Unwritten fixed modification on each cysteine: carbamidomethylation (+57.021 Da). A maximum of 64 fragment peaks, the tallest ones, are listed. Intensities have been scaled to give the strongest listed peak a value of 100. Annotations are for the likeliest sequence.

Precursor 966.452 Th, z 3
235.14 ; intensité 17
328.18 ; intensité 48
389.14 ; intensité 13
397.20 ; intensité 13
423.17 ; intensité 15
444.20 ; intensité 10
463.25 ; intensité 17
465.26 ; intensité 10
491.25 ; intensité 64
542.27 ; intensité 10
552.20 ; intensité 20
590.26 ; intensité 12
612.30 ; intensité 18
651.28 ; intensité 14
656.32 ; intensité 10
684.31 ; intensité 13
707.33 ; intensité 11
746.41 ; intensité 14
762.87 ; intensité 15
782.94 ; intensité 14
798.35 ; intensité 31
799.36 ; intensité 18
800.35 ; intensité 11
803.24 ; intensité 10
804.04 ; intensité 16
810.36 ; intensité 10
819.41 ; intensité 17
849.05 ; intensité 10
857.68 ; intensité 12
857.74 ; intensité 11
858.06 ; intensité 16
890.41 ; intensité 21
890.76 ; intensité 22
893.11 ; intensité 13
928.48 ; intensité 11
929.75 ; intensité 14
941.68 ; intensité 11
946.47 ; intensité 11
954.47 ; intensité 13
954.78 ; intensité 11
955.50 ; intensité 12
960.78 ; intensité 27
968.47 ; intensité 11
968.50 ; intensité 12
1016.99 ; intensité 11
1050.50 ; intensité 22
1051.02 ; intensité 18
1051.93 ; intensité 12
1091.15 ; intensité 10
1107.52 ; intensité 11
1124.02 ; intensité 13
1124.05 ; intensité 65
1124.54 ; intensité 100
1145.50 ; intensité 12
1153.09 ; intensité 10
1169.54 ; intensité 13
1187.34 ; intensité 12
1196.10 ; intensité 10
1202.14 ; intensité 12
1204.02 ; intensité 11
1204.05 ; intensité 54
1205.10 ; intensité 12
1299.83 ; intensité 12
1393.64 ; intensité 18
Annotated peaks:
* 612.30 = y10++
* 762.87 = y13++
* 819.41 = y14++
* 1050.50 = y18++
* 1124.05 = y19++
* 1204.05 = y20++
* 328.18 = b3
* 491.25 = b4
* 651.28 = b5
* 798.35 = b6
* 1145.50 = b9
* 1393.64 = y12-H2O
* 463.25 = a4
* 960.78 = prec-NH3+++
* 423.17 = int. VYC
* 1124.54 = y19++ iso1
Peptide matches:
- LDVYCFEAFDLLTSHHMLTAQEEK [90%]
Explained intensity: 47%; Bond coverage: 8 of 23; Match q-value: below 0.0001; From protein: Cell division cycle protein 16 homolog (CDC16, Q13042); Protein positions: 159-182; Species: Homo sapiens; Measured neutral mass: 2896.334 Da

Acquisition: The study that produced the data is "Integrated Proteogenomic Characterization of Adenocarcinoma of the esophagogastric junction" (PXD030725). In terms of species, the sample is from Homo sapiens. Proteins were cut into peptides with trypsin. Instrument of acquisition: autoflex.